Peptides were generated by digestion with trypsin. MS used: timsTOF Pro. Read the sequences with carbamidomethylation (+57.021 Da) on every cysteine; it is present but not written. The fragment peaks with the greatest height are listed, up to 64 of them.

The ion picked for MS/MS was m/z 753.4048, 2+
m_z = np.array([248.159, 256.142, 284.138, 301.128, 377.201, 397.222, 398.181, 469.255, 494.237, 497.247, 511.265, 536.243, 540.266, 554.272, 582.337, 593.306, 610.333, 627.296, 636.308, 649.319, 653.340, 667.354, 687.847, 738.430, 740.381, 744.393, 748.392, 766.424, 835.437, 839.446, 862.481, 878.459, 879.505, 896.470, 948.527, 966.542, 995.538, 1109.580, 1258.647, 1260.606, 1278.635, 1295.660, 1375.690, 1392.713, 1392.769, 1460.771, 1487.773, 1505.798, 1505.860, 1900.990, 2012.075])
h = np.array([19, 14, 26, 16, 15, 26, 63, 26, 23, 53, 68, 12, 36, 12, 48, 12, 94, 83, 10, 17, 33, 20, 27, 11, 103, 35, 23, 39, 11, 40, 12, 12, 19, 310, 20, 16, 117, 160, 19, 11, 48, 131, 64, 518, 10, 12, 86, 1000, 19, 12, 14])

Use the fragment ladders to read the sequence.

Neutral precursor mass: 1504.795 Da, from m/z 753.4048 at charge 2+.

Start at 19.018 (water plus a proton) and follow the y series from the C-terminus:
y2 248.159: +229.141 = a gap, perhaps K + T
y3 377.201: +129.042 = E
y4 540.266: +163.065 = Y
y5 627.296: +87.030 = S
y6 740.381: +113.085 = L/I
y7 839.446: +99.065 = V
y8 896.470: +57.024 = G
y9 995.538: +99.068 = V
y10 1109.580: +114.042 = N
y11 1295.660: +186.080 = W
y12 1392.713: +97.053 = P
The whole peptide (MH+) lies 113.09 above the last y ion, matching L/I

Stepping through the b ions from the N-terminus, beginning from a proton (1.007):
b(n) 397.222: +396.215 = unidentified residues
b(n) 511.265: +114.043 = N
b(n) 610.333: +99.068 = V
b(n) 667.354: +57.021 = G
b(n) 766.424: +99.070 = V
b(n) 879.505: +113.081 = L/I
b(n) 966.542: +87.037 = S
b(n) 1258.647: +292.105 = a gap, perhaps E + Y
End of the b ladder to MH+ - H2O: 229.14 = a gap, perhaps K + T

These steps get as far as LPWNVGVLSYE[229.141 Da], leaving the gaps open. Read L as L or I.

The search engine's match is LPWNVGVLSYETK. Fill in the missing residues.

- TK: calculated 229.143, observed 229.141
Whole peptide: calculated 1504.793 Da, measured 1504.795.

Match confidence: secure, 99%
Matched peaks:
248.159	y2
256.142	internal PW-CO
284.138	internal PW
301.128	internal WN
377.201	y3
397.222	b3
398.181	internal PWN
494.237	b4-NH3
497.247	internal PWNV
511.265	b4
540.266	y4
554.272	internal PWNVG
582.337	a5
593.306	b5-NH3
610.333	b5
627.296	y5
653.340	internal PWNVGV
667.354	b6
738.430	a7
740.381	y6
744.393	precursor-H2O 2+
766.424	b7
839.446	y7
862.481	b8-NH3
878.459	y8-H2O
879.505	b8
896.470	y8
948.527	b9-H2O
966.542	b9
995.538	y9
1109.580	y10
1258.647	b11
1278.635	y11-NH3
1295.660	y11
1375.690	y12-NH3
1392.713	y12
1505.798	precursor